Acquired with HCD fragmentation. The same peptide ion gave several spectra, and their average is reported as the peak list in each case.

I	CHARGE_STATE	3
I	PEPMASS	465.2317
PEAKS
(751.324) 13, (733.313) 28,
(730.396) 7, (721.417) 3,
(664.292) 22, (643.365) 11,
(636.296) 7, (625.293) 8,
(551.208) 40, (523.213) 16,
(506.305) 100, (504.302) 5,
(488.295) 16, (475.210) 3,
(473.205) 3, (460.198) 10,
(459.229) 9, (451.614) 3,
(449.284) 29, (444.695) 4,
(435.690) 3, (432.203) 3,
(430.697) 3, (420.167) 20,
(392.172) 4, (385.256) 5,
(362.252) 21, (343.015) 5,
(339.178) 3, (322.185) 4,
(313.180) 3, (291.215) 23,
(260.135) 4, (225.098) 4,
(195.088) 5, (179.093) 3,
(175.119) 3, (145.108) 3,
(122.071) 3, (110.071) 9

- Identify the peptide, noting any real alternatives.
  (itraq4)-DC(cam)MISHGSAK(itraq4)
Reliability: high, 99%

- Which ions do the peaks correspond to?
  y1 +K(itraq4) at 291.215 | y2 +A at 362.252 | y3 +S at 449.284 | y4 +G at 506.305 | y5 +H at 643.365 | y5++ at 322.185 | y6 +S at 730.396 | b1 +(itraq4)-D at 260.135 | b2 +C(cam) at 420.167 | b3 +M at 551.208 | b4 +I at 664.292 | b5 +S at 751.324 | b6++ +H at 444.695 | b7++ +G at 473.205 | y4-H2O at 488.295 | y5-H2O++ at 313.180 | b5-H2O at 733.313 | b6-H2O++ at 435.690 | a2 at 392.172 | a3 at 523.213 | a4 at 636.296 | precursor-H2O+++ at 459.229 | internal HG at 195.088 | internal SH at 225.098 | H immonium at 110.071 | tag ion at 145.108

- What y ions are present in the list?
  y1, y2, y3, y4, y5 and y6.

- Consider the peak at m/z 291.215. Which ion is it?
  Ion: y1. m/z: 291.215. Corresponds to the last residue (K), charge 1+.